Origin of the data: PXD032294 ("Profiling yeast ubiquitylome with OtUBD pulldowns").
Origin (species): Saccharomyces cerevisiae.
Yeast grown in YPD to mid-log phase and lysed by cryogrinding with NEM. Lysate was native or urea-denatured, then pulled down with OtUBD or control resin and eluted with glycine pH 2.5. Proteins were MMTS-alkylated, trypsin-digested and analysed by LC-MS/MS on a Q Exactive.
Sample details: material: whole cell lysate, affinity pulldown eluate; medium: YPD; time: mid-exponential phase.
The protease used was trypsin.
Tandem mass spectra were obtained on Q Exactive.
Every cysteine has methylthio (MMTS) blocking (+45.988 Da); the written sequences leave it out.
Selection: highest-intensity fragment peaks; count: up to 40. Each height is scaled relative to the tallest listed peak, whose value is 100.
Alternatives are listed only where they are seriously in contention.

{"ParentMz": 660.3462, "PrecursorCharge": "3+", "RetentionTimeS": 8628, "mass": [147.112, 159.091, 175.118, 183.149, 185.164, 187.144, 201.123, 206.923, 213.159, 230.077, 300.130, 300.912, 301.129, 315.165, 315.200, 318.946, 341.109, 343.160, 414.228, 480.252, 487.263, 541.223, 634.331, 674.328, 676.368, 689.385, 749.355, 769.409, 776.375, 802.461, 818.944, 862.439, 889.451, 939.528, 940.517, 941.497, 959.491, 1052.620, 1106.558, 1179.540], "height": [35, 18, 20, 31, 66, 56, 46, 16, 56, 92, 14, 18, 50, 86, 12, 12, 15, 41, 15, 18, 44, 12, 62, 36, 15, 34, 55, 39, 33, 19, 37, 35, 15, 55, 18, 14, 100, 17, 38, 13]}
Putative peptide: GGDIVWNNALHLSNELVK
Estimated probability: 90%
Molecular formula: C88H139N25O27; Calculated mass: 1978.0272 Da; Mass error: -5.3 ppm; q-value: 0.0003; Protein match: GPI transamidase component GPI17 (GPI17, Q04080); Precursor neutral mass: 1978.017 Da
Annotation:
ion	m/z
b_3	230.077
a_4	315.165
y_8	939.528
b_4	343.160
y_13++	769.409
y_14++	818.944
y_1	147.112
y_6	689.385
y_7	802.461
imm(W)	159.091
y_9	1052.620
y_12++	676.368
internal NNA	300.130